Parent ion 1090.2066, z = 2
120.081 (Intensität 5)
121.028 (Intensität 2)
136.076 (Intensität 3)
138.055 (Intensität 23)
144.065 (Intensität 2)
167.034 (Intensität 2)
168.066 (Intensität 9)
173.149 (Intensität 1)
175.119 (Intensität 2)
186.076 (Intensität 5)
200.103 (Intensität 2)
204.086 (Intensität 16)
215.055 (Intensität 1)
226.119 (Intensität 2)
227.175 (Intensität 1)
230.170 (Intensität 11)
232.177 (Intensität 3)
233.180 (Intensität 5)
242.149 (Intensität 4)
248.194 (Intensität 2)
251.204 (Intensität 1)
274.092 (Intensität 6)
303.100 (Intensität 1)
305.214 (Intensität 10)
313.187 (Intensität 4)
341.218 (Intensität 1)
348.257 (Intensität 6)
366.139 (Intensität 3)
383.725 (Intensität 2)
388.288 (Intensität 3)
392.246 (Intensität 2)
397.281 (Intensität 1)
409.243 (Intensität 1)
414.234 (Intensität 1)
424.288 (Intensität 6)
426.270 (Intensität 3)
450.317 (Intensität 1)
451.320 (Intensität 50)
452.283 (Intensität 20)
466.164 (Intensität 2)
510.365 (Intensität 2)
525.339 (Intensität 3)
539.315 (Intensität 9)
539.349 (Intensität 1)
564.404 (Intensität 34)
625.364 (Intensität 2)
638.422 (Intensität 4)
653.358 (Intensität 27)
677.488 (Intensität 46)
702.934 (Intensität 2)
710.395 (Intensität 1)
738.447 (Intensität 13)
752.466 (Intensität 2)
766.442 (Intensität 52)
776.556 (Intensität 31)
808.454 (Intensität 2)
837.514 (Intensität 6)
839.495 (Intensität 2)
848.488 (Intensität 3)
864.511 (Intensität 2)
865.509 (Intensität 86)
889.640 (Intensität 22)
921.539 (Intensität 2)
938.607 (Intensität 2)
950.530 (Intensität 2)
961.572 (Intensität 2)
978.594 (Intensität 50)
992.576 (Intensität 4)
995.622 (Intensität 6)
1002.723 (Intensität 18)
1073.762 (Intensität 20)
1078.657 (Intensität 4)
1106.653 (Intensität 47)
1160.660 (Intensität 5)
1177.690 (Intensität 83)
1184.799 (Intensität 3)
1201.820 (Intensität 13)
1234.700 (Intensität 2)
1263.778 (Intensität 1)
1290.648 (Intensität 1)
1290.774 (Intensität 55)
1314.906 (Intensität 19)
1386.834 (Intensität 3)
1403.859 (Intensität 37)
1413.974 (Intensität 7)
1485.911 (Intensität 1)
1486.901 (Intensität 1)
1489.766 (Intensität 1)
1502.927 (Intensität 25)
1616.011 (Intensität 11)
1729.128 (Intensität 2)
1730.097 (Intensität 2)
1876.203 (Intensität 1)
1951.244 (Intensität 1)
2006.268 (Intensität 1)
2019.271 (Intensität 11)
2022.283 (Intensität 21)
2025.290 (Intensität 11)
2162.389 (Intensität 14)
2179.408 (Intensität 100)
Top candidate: [TMTpro]-FSNLVLQALLVLLK[TMTpro]
Assignment confidence: confident
Other candidates: -
Molecular formula: C92[13C]14H181N19[15N]4O24
Intensity explained: 80%
Bond coverage: 13 of 13
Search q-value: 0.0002
Protein: Vesicle-fusing ATPase (Nsf, Q9QUL6)
Residues: 618-631
Species: Rattus norvegicus
Neutral mass: 2178.399 Da
Fragment assignments: y1 451.320, y2 564.404, y3 677.488, y4 776.556, y5 889.640, y6 1002.723, y7 1073.762, y8 1201.820, y9 1314.906, y10 1413.974, b1 452.283, b2 539.315, b3 653.358, b4 766.442, b5 865.509, b6 978.594, b7 1106.653, b8 1177.690, b9 1290.774, b10 1403.859, b11 1502.927, b12 1616.011, y8-NH3 1184.799, b5-NH3 848.488, b6-NH3 961.572, b8-NH3 1160.660, b10-NH3 1386.834, b11-NH3 1485.911, a1 424.288, a3 625.364, a4 738.447, a5 837.514, a7 1078.657, prec 2179.408, QA internal 200.103, LL internal 227.175, LQ internal 242.149, LQA internal 313.187, VLQ internal 341.218, ALLV internal 397.281, SNLV internal 414.234, LQAL internal 426.270, Imm-F 120.081, tag ion 305.214

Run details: Derived from Rattus norvegicus. Sample details: material: hippocampus; time: young adult (8 weeks old at start); tmt mix: ethanol gavage and water gavage rats; fraction: 22. The digestion used trypsin. The data come from Q Exactive HF.